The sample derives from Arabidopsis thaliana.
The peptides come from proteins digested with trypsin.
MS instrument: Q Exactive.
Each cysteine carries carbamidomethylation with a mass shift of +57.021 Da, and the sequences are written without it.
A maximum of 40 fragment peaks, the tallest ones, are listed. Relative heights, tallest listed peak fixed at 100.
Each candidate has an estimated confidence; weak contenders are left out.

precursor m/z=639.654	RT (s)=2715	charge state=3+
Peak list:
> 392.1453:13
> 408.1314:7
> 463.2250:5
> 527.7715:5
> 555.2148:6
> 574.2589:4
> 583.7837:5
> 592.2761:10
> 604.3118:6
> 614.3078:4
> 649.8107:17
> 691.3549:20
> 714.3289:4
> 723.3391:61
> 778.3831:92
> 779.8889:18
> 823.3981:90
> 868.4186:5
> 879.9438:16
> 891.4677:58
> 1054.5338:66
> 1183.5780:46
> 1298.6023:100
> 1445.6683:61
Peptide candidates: {"SAISLFDEYLSSWDKR": "confident"}
Elemental formula: C87H129N21O28
From protein: Putative ribosomal large subunit pseudouridine synthase SVR1, chloroplastic (SVR1, Q8L960)
Position in protein: 243-258
Protein's organism: Arabidopsis thaliana
Precursor neutral mass: 1915.940 Da
Order not fixed by the main ion series: S1-A2, W13-R16
Peak labels:
  604.3118 y4
  691.3549 y5
  778.3831 y6
  891.4677 y7
  1054.5338 y8
  527.7715 y8 2+
  1183.5780 y9
  1298.6023 y10
  649.8107 y10 2+
  1445.6683 y11
  723.3391 y11 2+
  779.8889 y12 2+
  823.3981 y13 2+
  879.9438 y14 2+
  583.7837 y9-NH3 2+
  714.3289 y11-H2O 2+
  392.1453 internal FDE